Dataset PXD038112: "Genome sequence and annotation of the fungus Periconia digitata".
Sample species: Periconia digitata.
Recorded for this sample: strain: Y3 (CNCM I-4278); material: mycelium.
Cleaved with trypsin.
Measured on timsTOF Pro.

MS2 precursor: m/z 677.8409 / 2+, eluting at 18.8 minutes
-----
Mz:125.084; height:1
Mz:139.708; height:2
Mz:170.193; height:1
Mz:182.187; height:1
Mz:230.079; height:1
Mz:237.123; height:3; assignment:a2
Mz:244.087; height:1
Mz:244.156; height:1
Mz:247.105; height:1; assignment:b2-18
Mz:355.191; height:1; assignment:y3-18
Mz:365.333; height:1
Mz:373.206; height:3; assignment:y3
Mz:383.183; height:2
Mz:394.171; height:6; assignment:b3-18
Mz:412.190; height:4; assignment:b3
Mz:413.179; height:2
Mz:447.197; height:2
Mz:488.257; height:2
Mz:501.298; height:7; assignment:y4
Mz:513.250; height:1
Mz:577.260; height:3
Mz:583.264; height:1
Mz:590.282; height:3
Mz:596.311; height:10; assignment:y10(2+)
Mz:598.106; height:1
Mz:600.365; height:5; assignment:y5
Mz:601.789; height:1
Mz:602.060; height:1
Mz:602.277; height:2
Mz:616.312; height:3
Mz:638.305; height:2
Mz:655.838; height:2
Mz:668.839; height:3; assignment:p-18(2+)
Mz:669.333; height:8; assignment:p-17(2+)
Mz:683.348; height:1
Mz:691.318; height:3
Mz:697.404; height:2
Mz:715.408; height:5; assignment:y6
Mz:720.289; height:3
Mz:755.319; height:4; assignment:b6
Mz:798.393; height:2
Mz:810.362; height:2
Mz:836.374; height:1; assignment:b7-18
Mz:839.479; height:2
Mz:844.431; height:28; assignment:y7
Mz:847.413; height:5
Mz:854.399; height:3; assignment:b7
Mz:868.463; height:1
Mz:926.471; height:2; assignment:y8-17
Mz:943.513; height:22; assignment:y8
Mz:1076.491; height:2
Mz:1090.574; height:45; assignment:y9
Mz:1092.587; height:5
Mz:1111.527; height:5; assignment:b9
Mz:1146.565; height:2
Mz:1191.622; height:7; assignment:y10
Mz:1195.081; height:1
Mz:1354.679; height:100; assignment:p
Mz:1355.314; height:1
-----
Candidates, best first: {"YTFVEDVKEPK": 0.99}
PTMs: none
Elemental formula: C63H95N13O20
Theoretical neutral mass: 1353.6816 Da
Mass error: -10.6 ppm
Explained intensity: 79%
Bonds covered: 9 of 10
Protein: T-complex protein 1 subunit zeta (PDIGIT_LOCUS11631, A0A9W4UP18)
Location: 295-305
Species: Periconia digitata
Precursor neutral mass: 1353.667 Da
Stretches of unproven order: P10-K11